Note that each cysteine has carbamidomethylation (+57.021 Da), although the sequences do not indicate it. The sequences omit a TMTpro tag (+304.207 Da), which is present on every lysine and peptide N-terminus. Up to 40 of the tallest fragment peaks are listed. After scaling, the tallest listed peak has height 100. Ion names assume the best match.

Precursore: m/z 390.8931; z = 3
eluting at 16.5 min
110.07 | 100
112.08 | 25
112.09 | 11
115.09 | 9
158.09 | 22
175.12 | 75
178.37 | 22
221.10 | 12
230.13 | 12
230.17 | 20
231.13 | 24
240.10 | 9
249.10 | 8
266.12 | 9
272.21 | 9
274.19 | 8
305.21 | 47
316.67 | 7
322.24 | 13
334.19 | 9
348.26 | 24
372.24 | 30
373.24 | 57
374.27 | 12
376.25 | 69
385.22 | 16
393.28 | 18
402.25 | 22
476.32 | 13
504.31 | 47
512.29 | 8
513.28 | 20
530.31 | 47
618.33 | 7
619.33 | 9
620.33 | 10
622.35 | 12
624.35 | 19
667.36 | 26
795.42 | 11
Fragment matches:
- y1, 175.12
- y3, 402.25
- y4, 530.31
- y5, 667.36
- y5²⁺, 334.19
- y6, 795.42
- b1, 376.25
- b2, 504.31
- b4²⁺, 385.22
- y1-NH3, 158.09
- y4-H2O, 512.29
- y4-NH3, 513.28
- a1, 348.26
- a2, 476.32
- internal QH, 266.12
- immonium H, 110.07
- immonium R-NH3, 112.09
- whole tag, 305.21
Peptide: AQHQLNR
Confidence in the match: near certain, 99%
Elemental formula: C43[13C]7H84N16[15N]2O14 | Calculated monoisotopic mass: 1169.6590 Da | Mass error: -1.3 ppm | From protein: Transmembrane O-methyltransferase homolog (Tomt, A1Y9I9) | Protein positions: 169-175 | Taxon: Mus musculus | Neutral mass: 1169.657 Da

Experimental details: Biological source: Mus musculus. Sample conditions: material: pancreas tissue; extract: phosphopeptide enrichment (Fe-NTA). The proteins were cleaved with trypsin. Measured on Orbitrap Fusion Lumos (HCD).